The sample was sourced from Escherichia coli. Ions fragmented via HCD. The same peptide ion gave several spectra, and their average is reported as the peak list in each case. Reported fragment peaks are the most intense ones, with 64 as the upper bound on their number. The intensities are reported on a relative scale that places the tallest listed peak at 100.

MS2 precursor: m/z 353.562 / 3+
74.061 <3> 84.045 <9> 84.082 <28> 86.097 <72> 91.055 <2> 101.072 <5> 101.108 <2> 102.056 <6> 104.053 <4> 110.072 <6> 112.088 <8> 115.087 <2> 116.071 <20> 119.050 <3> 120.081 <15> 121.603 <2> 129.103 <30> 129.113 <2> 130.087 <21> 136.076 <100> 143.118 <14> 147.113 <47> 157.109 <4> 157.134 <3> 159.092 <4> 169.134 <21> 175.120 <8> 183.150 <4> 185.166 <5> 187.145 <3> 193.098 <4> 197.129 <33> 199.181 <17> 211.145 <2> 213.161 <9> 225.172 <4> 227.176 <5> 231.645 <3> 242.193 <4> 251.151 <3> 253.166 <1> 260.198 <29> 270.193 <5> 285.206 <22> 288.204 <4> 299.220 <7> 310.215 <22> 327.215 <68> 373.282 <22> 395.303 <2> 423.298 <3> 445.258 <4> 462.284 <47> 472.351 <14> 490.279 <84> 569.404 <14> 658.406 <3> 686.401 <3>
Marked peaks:
147.113 y1
74.061 y1++
260.198 y2
373.282 y3
187.145 y3++
472.351 y4
569.404 y5
285.206 y5++
270.193 b2
327.215 b3
490.279 b4
686.401 b6
129.103 y1-H2O
130.087 y1-NH3
253.166 b2-NH3
129.113 a1
299.220 a3
462.284 a4
658.406 a6
169.134 int. PV-CO
185.166 int. VI-CO
197.129 int. PV
199.181 int. II-CO
213.161 int. VI
227.176 int. II
310.215 int. PVI
423.298 int. PVII
84.082 K-NH3 immonium
86.097 L/I immonium
101.108 K immonium
112.088 R-NH3 immonium
136.076 Y immonium
Proposed peptides:
- RIGYPVIIK [high]
Modified residues: none
Formula: C51H87N13O11
Calculated mass: 1057.6648 Da
Matched intensity: 84%
From protein: Biotin carboxylase (accC, P24182)
Protein's organism: Escherichia coli